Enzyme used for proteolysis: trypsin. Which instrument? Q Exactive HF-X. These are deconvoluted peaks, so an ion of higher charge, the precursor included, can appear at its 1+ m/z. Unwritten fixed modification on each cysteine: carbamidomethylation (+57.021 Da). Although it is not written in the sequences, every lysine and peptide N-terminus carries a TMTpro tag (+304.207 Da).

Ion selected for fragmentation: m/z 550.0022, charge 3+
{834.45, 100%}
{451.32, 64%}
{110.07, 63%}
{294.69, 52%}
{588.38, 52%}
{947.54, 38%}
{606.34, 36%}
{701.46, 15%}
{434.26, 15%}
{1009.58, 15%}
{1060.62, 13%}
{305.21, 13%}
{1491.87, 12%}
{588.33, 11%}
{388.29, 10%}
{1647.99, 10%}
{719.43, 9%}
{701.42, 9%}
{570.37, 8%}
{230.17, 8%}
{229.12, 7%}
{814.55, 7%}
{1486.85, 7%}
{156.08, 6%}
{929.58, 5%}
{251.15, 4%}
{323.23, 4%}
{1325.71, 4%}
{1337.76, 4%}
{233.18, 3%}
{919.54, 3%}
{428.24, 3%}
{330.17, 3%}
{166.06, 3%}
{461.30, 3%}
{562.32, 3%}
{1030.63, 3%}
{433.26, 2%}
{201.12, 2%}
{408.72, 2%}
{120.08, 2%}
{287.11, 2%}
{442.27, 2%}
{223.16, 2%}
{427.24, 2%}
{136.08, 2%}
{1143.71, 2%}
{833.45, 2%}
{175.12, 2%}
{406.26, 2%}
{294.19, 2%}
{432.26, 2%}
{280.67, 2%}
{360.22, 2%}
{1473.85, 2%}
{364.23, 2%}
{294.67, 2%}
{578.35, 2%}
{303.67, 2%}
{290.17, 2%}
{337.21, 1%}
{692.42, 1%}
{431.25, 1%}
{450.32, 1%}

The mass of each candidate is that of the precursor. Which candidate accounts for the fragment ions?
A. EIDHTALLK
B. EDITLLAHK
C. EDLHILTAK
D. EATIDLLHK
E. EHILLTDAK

D - EATIDLLHK. Matched b and y ions per candidate: 2 for A, 5 for B, 2 for C, 13 for D and 2 for E.

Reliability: 0.99
Interpreted peaks:
| m/z | ion |
|---|---|
| 451.32 | y1 |
| 588.38 | y2 |
| 294.69 | y2++ |
| 701.46 | y3 |
| 814.55 | y4 |
| 929.58 | y5 |
| 1143.71 | y7 |
| 434.26 | b1 |
| 606.34 | b3 |
| 719.43 | b4 |
| 834.45 | b5 |
| 947.54 | b6 |
| 1060.62 | b7 |
| 570.37 | y2-H2O |
| 588.33 | b3-H2O |
| 701.42 | b4-H2O |
| 406.26 | a1 |
| 578.35 | a3 |
| 919.54 | a6 |
| 1647.99 | parent |
| 201.12 | int. ID-CO |
| 223.16 | int. LH-CO |
| 229.12 | int. ID |
| 251.15 | int. LH |
| 330.17 | int. TID |
| 364.23 | int. LLH |
| 110.07 | imm H |
| 305.21 | tag ion |